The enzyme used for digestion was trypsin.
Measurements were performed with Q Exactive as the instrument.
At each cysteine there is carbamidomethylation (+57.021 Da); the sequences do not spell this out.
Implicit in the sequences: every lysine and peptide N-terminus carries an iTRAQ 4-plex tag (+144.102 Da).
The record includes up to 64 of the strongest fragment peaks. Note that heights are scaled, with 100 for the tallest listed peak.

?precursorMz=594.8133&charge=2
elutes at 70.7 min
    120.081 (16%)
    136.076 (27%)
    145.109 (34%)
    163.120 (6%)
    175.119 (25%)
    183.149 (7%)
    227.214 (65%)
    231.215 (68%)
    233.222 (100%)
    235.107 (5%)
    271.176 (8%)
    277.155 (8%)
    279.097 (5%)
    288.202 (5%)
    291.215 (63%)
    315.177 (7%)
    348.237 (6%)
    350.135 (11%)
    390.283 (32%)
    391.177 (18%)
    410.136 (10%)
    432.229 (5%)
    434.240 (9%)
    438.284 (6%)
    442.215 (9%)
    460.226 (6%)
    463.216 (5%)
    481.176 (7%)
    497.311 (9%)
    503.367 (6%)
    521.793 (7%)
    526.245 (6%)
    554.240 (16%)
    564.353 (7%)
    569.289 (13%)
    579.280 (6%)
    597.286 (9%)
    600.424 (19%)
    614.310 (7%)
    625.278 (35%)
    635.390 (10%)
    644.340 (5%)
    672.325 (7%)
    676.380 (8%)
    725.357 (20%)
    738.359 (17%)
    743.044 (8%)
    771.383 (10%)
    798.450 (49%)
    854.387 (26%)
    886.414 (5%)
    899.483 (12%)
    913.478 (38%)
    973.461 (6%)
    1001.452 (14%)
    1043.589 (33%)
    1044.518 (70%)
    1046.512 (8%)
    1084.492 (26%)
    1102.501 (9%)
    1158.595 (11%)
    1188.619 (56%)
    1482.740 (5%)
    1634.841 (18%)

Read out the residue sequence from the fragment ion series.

Converting the precursor at m/z 594.8133 (2+) to neutral mass gives 1187.612 Da.

y ladder, read from the C-terminal end, beginning with water plus a proton (19.018):
y1 175.119: +156.101 = R
y2 288.202: +113.083 = L/I
y4 564.353: +276.151 = a gap that fits L/I + Y (order open)
y5 635.390: +71.037 = A
y6 798.450: +163.060 = Y
y7 913.478: +115.028 = D
Last y -> MH+ (whole peptide): 275.14 = M with the terminal +144.10

b series, N-terminal residue first, counted from a proton (1.007):
b2 391.177: +390.170 = a gap that fits D + M, after taking off the terminal +144.10 (order open)
b3 554.240: +163.063 = Y
b4 625.278: +71.038 = A
b5 738.359: +113.081 = L/I
Subtracting water and the last b ion from MH+: 432.25 = an open gap

b 738.359 plus y 288.202 differs from the neutral mass plus two protons by 163.07 = Y

It matches MDYALYLR, which is 1187.613 Da by calculation. Note that the steps do not separate L from I.

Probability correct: 0.99
Identified fragments: 136.076 -> immonium Y, 145.109 -> whole tag, 175.119 -> y1, 271.176 -> y2-NH3, 288.202 -> y2, 350.135 -> DYA internal, 391.177 -> b2, 434.240 -> y3-NH3, 463.216 -> DYAL internal, 526.245 -> a3, 554.240 -> b3, 564.353 -> y4, 597.286 -> a4, 625.278 -> b4, 635.390 -> y5, 738.359 -> b5, 798.450 -> y6, 913.478 -> y7, 1188.619 -> parent